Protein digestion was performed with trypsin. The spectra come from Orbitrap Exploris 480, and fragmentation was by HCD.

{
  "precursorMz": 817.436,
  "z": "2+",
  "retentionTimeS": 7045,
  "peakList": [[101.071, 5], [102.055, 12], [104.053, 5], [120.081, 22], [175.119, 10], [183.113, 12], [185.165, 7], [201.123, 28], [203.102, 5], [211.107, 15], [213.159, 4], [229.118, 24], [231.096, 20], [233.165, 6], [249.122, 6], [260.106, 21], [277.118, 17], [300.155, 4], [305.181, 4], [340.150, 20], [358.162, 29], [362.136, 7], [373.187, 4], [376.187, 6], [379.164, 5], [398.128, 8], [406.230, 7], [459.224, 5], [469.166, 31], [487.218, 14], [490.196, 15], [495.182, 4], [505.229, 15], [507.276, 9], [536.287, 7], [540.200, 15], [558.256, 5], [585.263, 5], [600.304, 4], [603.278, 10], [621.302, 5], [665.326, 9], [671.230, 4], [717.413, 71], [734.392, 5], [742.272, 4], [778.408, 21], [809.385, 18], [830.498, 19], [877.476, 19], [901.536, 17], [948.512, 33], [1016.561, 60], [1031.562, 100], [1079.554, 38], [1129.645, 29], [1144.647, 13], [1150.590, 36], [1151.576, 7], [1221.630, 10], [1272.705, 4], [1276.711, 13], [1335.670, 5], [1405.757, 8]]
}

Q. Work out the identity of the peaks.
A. 305.18 y3 +TGK, 406.23 y4 +T, 507.28 y5 +T, 717.41 y7 +PL, 830.50 y8 +L, 901.54 y9 +A, 1016.56 y10 +D, 1129.65 y11 +I, 1276.71 y12 +F, 1405.76 y13 +E, 229.12 b2 +EV, 358.16 b3 +E, 505.23 b4 +F, 211.11 b2-H2O, 340.15 b3-H2O, 487.22 b4-H2O, 600.30 b5-H2O, 102.06 a1, 201.12 a2, 203.10 int(TT), 249.12 int(EF-CO), 277.12 int(EF), 300.16 int(IDA), 376.19 int(VEF), 120.08 imm. F

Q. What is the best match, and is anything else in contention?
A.
* EVEFIDALPLTTTGK [99%]
Apparently also in the isolation window: TEMQLPSLLNNAFR, charge 2, m/z 817.42; its peaks: 175.12 y1, 231.10 b2, 362.14 b3, 490.20 b4, 603.28 b5, 734.39 y6, 1031.56 y9, 1144.65 y10, 1272.71 y11